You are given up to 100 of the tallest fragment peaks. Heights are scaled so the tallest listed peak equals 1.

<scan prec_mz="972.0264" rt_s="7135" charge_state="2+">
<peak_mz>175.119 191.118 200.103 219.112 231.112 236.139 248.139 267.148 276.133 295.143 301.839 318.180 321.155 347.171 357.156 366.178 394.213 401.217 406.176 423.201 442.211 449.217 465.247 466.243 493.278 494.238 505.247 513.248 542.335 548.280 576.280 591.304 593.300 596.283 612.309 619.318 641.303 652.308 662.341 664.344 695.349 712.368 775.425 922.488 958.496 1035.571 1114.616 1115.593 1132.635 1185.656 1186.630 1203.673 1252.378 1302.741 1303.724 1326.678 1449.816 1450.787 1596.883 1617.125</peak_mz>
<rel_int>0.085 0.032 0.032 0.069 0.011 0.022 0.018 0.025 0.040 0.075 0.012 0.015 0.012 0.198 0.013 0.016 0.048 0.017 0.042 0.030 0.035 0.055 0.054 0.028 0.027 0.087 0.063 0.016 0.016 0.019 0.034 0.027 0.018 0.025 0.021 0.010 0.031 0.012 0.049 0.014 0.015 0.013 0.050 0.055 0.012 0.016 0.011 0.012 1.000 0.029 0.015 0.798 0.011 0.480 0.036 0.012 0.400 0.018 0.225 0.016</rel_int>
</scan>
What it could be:
- FAQFFVAPLFLASTLDR: very strong, 99%
Formula: C95H139N21O23; Theoretical neutral mass: 1942.0353 Da; Intensity explained: 87%; Organism: Sordaria macrospora; Neutral mass: 1942.038 Da
Fragment matches:
ion	m/z
y1	175.12
a2	191.12
internal-AQ	200.10
b2	219.11
internal-QF-CO	248.14
internal-FF-CO	267.15
internal-QF	276.13
internal-FF	295.14
internal-FVA	318.18
b3	347.17
internal-FFV	394.21
internal-QFF	423.20
internal-FFVA	465.25
a4	466.24
b4	494.24
internal-PLFLA	542.34
y5	591.30
b5	641.30
y6	662.34
y7	775.43
y8	922.49
y9	1035.57
y10-H2O	1114.62
y10-NH3	1115.59
y10	1132.64
y11-H2O	1185.66
y11-NH3	1186.63
y11	1203.67
y12	1302.74
y13	1449.82
y14	1596.88

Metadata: Organism of origin: Sordaria macrospora. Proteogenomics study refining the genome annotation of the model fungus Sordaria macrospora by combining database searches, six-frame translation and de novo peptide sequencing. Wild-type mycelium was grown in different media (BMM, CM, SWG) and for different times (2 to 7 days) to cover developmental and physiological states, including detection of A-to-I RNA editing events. Recorded for this sample: strain: R19027 (wild type); genotype: wild type; genome: PRJNA391581; material: mycelium; time: 7 days; medium: BMM liquid medium; method: trypsin digestion, pH 8. Protease for the digest: trypsin.